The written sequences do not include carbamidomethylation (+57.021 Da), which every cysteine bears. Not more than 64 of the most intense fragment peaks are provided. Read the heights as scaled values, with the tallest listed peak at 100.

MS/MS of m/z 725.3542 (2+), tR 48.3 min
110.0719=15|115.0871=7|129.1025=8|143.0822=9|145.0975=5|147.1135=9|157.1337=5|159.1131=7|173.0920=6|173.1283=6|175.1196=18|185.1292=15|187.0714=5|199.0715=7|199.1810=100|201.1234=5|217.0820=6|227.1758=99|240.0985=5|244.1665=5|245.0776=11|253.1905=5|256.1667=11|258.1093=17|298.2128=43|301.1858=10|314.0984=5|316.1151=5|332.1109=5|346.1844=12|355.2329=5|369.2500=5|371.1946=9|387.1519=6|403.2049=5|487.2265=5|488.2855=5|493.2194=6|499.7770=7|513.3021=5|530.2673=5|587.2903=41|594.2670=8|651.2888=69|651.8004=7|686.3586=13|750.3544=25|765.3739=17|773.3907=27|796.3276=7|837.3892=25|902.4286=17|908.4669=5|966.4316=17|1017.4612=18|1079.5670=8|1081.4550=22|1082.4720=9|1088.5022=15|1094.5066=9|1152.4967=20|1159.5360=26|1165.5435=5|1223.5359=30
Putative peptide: ILAADESVGTM(ox)GNR
Match probability: 0.99
Could also be: nothing close
Modified residues: oxidation on M11
Elemental formula: C58H100N18O23S
Calculated monoisotopic mass: 1448.6929 Da
Bonds covered: 11 of 13
Source protein: Fructose-bisphosphate aldolase B (ALDOB, P05062)
Protein's organism: Homo sapiens
Observed mass: 1448.694 Da
Order not fixed by the main ion series: G12-N13
Peaks accounted for: 199.18 a2, 227.18 b2, 651.29 y6, 298.21 b3, 587.29 y6-CH4SO, 1223.54 y12, 773.39 y8-CH4SO, 1159.54 y12-CH4SO, 750.35 y7, 837.39 y8, 1081.46 y10, 1152.50 y11, 1017.46 y10-CH4SO, 175.12 y1, 966.43 y9, 902.43 y9-CH4SO, 258.11 AAD internal, 1088.50 y11-CH4SO, 185.13 LA internal, 686.36 y7-CH4SO, 346.18 y3, 256.17 LAA internal, 245.08 DE internal, 371.19 LAAD internal, 143.08 AA internal, 594.27 y5, 199.07 ES-H2O internal, 115.09 AA-CO internal, 387.15 AADE internal, 493.22 y4, 217.08 ES internal, 530.27 y5-CH4SO, 314.10 DES-H2O internal, 369.25 b4, 187.07 AD internal, 332.11 DES internal, 157.13 LA-CO internal, 316.12 ADE internal

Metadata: Species sampled: Homo sapiens. Conditions of this sample: method: Q Exactive, LC-MS/MS. The technique used to fragment the peptides was HCD.